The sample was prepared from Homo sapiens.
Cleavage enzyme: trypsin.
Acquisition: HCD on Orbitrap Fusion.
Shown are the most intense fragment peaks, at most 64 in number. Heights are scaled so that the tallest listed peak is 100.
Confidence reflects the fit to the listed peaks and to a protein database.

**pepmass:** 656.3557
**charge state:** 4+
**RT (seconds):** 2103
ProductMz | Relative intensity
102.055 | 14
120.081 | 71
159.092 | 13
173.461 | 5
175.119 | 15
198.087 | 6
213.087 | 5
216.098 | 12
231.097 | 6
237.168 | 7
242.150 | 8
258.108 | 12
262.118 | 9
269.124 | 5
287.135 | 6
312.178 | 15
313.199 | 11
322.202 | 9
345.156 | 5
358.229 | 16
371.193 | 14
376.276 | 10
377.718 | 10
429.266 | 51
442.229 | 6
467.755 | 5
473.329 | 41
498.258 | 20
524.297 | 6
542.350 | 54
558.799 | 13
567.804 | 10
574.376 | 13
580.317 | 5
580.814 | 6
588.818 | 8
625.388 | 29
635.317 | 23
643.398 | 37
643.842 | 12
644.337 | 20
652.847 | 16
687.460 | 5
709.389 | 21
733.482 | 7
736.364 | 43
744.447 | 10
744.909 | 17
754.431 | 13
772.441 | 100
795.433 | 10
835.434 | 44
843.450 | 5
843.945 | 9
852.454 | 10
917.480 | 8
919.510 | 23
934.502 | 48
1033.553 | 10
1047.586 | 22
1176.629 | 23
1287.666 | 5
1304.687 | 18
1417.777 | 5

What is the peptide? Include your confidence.
[TMT6plex]-QALTEFNTAIQEIVVTHWHR
Est. probability: 0.99
Other candidates: none

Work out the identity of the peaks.
* 102.06 = imm E
* 120.08 = imm F
* 159.09 = imm W
* 175.12 = y1
* 198.09 = int NT-H2O
* 213.09 = int TE-H2O
* 216.10 = int NT
* 231.10 = int TE
* 242.15 = int IQ
* 258.11 = int QE
* 262.12 = int FN
* 269.12 = int NTA-H2O
* 287.14 = int NTA
* 312.18 = y2
* 358.23 = b1
* 371.19 = int IQE
* 429.27 = b2
* 442.23 = int AIQE
* 467.76 = y7 2+
* 498.26 = y3
* 524.30 = y8 2+
* 542.35 = b3
* 588.82 = y9 2+
* 625.39 = b4-H2O
* 635.32 = y4
* 643.40 = b4
* 643.84 = y10-H2O 2+
* 644.34 = y10-NH3 2+
* 652.85 = y10 2+
* 709.39 = y11 2+
* 736.36 = y5
* 744.45 = a5
* 744.91 = y12 2+
* 754.43 = b5-H2O
* 772.44 = b5
* 795.43 = y13 2+
* 835.43 = y6
* 843.45 = y14-H2O 2+
* 843.95 = y14-NH3 2+
* 852.45 = y14 2+
* 917.48 = y7-NH3
* 919.51 = b6
* 934.50 = y7
* 1033.55 = b7
* 1047.59 = y8
* 1176.63 = y9
* 1287.67 = y10-NH3
* 1304.69 = y10
* 1417.78 = y11